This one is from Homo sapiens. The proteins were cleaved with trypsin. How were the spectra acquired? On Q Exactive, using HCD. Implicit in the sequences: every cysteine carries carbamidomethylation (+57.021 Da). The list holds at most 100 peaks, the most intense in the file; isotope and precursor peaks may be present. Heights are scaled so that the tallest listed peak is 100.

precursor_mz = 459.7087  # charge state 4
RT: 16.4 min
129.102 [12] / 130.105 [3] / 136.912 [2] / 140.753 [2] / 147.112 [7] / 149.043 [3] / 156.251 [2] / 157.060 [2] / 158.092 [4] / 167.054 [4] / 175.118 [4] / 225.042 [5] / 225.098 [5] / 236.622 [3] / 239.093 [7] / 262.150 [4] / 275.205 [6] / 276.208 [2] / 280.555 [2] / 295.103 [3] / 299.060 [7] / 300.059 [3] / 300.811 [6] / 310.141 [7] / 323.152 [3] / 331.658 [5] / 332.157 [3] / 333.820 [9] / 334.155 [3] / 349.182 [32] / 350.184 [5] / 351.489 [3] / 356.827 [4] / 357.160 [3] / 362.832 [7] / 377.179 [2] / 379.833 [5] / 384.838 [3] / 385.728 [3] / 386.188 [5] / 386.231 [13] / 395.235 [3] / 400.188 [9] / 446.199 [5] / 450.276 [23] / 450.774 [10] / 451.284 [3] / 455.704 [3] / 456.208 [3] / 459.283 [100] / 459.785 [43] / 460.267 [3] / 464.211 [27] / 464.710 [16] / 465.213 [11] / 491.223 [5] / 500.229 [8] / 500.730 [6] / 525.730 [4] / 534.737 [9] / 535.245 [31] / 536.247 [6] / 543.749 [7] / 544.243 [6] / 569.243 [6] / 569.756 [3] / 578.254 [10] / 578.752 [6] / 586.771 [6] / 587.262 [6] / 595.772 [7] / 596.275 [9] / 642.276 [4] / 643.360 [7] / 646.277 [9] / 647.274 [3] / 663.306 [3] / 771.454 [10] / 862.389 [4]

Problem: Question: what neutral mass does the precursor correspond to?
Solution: 1834.806 Da, obtained as 4 × (m/z − 1.00728).

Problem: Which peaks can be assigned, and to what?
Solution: y1-NH3 158.092, y1 175.118, b2 225.098, y2 262.150, b8^3 310.141, y6-H2O^2 323.152, b6^2 331.658, b6^2 iso1 332.157, b9^3 333.820, b9^3 iso1 334.155, y3 349.182, y3 iso1 350.184, b10^3 362.832, b7^2 400.188, y4-H2O 446.199, b8-H2O^2 455.704, b8-H2O^2 iso1 456.208, y4 464.211, y4 iso1 465.213, b9-H2O^2 491.223, b9^2 500.229, b9^2 iso1 500.730, b10-H2O^2 534.737, y5 535.245, y5 iso1 536.247, b10^2 543.749, b11-H2O^2 578.254, b11-H2O^2 iso1 578.752, b11^2 587.262, b12-H2O^2 642.276, y6-NH3 646.277, y6 663.306

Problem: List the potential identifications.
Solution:
- HSGSRHHEASSQADSSR (near certain, 99%)

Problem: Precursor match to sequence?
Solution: The expected m/z is 459.7087, making the error +0.1 ppm.

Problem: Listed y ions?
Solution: y1, y2, y3, y4, y5 and y6.

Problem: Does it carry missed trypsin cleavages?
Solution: Missed after R5; count 1.